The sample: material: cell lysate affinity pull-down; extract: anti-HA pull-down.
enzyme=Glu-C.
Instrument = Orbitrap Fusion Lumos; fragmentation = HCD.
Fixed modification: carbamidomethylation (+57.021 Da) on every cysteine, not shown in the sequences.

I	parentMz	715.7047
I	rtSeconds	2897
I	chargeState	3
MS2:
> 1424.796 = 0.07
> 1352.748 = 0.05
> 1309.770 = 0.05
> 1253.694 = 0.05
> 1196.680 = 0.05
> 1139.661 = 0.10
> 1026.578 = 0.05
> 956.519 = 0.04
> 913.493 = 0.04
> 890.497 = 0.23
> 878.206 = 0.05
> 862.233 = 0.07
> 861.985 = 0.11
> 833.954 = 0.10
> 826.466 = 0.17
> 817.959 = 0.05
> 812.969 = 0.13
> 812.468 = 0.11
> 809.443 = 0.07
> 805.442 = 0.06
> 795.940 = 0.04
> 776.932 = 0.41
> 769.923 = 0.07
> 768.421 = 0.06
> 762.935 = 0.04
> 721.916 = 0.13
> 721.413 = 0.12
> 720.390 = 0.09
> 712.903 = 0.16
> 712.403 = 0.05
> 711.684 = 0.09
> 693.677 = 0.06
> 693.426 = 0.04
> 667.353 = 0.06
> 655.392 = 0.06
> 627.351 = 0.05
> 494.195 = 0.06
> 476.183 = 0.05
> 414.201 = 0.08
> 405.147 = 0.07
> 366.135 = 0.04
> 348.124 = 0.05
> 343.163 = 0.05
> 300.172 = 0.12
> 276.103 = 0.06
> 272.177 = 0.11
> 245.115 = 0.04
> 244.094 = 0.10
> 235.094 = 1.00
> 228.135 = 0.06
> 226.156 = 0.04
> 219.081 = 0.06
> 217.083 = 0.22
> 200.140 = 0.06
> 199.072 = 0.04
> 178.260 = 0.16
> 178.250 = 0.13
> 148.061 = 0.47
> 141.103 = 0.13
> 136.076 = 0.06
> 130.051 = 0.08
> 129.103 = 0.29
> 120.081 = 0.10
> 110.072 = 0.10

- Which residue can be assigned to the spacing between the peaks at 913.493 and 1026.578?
  The distance between the peaks is 113.085, which fits the residue mass of leucine or isoleucine (L/I), 113.084.

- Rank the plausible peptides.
    LWKDVDRIIGLDQVAGMSE - 99%

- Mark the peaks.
  235.094 (y2+), 148.061 (y1+), 776.932 (b13++), 890.497 (b16++), 217.083 (y2-H2O+), 826.466 (b14++), 712.903 (b12++), 300.172 (b2+), 861.985 (b15++), 272.177 (a2+), 244.094 (DQ internal), 1139.661 (b9+), 130.051 (y1-H2O+), 414.201 (GLDQ internal), 1424.796 (b12+), 405.147 (y4-H2O+), 655.392 (b11++), 494.195 (y5+), 276.103 (GMS internal), 219.081 (MS internal), 200.140 (QV-CO internal), 768.421 (b13-NH3++), 228.135 (QV internal), 343.163 (DQV internal), 1026.578 (b8+), 817.959 (b14-NH3++), 1309.770 (b11+), 476.183 (y5-H2O+), 348.124 (y3-H2O+), 1196.680 (b10+), 366.135 (y3+), 913.493 (b7+)